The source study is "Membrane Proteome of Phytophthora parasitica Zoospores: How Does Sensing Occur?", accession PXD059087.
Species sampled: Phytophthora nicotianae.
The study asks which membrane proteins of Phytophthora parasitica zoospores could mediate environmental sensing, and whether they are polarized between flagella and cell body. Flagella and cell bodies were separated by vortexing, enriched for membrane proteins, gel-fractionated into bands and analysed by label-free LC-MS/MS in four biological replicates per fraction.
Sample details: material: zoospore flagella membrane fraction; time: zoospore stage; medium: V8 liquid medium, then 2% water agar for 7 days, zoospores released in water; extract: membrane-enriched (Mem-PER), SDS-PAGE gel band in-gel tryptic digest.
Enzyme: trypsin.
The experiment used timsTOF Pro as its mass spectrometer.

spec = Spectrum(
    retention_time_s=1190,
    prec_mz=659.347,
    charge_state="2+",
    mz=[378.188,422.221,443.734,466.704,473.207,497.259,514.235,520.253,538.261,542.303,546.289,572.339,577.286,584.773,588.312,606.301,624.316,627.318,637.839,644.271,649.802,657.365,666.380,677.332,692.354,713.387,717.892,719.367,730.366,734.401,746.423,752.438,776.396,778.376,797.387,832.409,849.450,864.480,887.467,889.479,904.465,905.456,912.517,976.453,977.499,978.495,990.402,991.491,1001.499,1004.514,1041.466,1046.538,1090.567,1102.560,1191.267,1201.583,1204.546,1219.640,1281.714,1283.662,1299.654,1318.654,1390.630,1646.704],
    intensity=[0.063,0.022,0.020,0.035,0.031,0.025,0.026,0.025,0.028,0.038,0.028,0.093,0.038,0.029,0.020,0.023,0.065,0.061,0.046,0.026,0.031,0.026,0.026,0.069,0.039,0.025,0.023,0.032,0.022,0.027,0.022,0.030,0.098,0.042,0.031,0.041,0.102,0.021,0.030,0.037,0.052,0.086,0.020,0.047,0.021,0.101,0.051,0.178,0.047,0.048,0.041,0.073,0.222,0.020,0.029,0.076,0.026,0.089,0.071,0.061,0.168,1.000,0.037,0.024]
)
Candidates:
  VQVSQVADIC[Carbamidomethyl]AK (confidence 0.99)
Intensity explained: 20%; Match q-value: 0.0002; Precursor neutral mass: 1316.679 Da
Peak assignments: 378.188 [y3] | 443.734 [y8-H2O²⁺] | 542.303 [b5] | 606.301 [y5] | 677.332 [y6] | 776.396 [y7] | 904.465 [y8] | 991.491 [y9] | 1090.567 [y10] | 1201.583 [y11-NH3]